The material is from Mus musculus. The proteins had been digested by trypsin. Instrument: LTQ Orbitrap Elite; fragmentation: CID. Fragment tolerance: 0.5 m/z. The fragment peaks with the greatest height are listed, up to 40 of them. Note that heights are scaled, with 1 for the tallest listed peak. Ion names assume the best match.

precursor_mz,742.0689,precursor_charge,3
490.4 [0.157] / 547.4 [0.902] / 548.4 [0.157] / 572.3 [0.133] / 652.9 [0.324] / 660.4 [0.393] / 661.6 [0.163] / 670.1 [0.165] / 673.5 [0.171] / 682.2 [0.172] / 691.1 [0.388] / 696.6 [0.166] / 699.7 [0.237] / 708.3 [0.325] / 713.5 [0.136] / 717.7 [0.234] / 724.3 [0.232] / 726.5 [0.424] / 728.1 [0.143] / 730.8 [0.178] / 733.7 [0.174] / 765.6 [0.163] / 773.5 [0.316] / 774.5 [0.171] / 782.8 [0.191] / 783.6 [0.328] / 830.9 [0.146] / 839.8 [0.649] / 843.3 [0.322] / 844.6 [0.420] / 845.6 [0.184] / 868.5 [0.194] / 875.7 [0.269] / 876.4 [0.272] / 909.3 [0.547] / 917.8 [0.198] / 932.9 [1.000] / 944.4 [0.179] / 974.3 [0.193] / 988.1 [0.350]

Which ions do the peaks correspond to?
{"490.4": "y4", "547.4": "y5 +G", "660.4": "y6 +L", "773.5": "y7 +I", "844.6": "y8 +A", "708.3": "y14++", "944.4": "y19++", "691.1": "b14++", "726.5": "b15++ +A", "839.8": "b17++ +IL", "917.8": "b19++ +GV", "974.3": "b20++ +L", "774.5": "y7 isotope", "845.6": "y8 isotope"}

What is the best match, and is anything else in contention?
YSSASEAISKADGLAILGVLMK
Assignment confidence: 0.99

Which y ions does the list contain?
y4, y5, y6, y7, y8, y14 and y19.

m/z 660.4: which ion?
Assignment for m/z 660.4: y6, i.e. the last 6 residues (LGVLMK), charge 1+.